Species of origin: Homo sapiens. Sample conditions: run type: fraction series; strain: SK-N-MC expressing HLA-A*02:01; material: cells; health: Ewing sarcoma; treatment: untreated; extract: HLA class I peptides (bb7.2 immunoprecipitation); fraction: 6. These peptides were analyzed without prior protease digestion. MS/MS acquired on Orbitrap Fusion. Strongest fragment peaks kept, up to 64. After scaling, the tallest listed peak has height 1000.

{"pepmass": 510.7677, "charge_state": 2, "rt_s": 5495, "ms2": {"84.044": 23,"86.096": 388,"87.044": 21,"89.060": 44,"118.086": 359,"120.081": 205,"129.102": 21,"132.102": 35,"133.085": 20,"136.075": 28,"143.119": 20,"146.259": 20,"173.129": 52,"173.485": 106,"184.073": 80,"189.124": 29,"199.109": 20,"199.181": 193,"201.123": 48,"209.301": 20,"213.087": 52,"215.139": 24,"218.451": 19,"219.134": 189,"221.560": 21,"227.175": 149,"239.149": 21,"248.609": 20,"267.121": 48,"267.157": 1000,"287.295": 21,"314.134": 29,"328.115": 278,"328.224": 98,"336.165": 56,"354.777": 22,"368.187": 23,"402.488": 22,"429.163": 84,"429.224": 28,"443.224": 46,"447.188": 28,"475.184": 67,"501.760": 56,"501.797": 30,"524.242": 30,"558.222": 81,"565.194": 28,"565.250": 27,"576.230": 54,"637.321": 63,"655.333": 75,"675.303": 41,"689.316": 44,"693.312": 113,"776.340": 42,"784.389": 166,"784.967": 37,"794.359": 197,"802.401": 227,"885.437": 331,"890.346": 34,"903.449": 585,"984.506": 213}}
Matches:
1) ILTPDDFTV (99%)
Theoretical neutral mass: 1019.5175 Da
Source protein: Abnormal spindle-like microcephaly-associated protein (ASPM, Q8IZT6)
Position in protein: 710-718
Organism: Homo sapiens
Annotated peaks: imm. L/I = 86.096, y1 = 118.086, imm. F = 120.081, int(TP) = 199.109, a2 = 199.181, y2-H2O = 201.123, int(PD) = 213.087, int(LT) = 215.139, y2 = 219.134, b2 = 227.175, int(TPD) = 314.134, int(PDD) = 328.115, b3 = 328.224, int(TPDD) = 429.163, int(PDDF) = 475.184, precursor-H2O++ = 501.760, int(PDDFT) = 576.230, b6-H2O = 637.321, b6 = 655.333, y6-H2O = 675.303, y6 = 693.312, b7-H2O = 784.389, y7 = 794.359, b7 = 802.401, b8-H2O = 885.437, b8 = 903.449